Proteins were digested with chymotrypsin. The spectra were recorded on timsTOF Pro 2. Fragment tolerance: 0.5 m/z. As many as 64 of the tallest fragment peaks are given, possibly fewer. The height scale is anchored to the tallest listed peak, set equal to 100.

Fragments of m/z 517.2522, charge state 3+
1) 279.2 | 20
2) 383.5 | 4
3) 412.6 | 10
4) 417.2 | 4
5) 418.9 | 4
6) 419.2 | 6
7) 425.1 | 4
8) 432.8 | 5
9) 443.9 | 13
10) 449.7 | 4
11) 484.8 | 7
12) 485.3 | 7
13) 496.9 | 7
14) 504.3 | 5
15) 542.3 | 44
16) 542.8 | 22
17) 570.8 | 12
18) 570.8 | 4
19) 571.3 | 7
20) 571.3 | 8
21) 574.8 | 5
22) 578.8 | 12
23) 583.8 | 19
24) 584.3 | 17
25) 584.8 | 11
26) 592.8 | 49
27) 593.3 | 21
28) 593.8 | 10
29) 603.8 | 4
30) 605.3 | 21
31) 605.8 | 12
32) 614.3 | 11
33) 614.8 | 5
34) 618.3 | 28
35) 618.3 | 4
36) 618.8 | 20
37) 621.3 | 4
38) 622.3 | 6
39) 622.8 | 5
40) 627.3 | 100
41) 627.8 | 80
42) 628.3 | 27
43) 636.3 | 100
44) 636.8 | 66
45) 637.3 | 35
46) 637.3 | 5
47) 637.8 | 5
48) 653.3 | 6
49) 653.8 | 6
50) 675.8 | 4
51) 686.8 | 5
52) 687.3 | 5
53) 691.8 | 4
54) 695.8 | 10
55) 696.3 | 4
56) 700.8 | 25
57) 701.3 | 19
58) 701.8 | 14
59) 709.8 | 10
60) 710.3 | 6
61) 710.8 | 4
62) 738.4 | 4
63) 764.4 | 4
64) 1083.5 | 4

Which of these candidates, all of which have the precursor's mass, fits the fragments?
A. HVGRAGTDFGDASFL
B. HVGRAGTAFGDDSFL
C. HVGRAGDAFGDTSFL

The answer is C, HVGRAGDAFGDTSFL.

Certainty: confident
Peak identities: 279.2 = y2; 764.4 = b8; 484.8 = b10(2+); 1083.5 = b11; 542.3 = b11(2+); 592.8 = b12(2+); 636.3 = b13(2+); 709.8 = b14(2+); 621.3 = y6-18; 504.3 = b5-17; 583.8 = b12-18(2+); 627.3 = b13-18(2+); 700.8 = b14-18(2+)